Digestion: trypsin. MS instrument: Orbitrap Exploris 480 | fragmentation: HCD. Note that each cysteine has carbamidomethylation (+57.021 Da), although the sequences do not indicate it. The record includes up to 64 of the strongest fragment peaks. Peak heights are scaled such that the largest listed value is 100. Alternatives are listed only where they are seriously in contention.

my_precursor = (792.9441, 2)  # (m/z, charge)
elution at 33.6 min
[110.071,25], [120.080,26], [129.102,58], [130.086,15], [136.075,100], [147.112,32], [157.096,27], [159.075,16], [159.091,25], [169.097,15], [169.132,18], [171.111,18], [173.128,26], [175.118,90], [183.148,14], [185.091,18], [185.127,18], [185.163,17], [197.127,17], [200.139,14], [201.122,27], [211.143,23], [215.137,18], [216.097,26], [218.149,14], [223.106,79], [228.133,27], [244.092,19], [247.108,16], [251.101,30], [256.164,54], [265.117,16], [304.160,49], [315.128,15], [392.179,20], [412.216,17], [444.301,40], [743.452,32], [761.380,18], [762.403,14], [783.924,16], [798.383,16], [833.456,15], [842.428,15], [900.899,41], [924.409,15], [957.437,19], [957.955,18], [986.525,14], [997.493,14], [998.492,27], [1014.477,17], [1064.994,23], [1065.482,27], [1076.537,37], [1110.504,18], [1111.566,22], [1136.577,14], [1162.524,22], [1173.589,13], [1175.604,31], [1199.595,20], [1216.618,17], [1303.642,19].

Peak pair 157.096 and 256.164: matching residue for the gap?
The residue mass of valine (V) is 99.068, which matches the gap of 99.068.

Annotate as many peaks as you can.
175.118 y1, 129.102 a2, 256.164 b3, 444.301 y3, 743.452 y6, 157.096 b2, 1199.595 y10-NH3, 1216.618 y10, 783.924 p-H2O++, 842.428 b8, 986.525 y8

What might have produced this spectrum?
VGVITEQDLADIRR, probability 90%
Likely interfering peptide: SPVQVNEAAGFVVNR [z=2] - 185.091 b2, 412.216 b4, 833.456 y8, 1076.537 y10, 1175.604 y11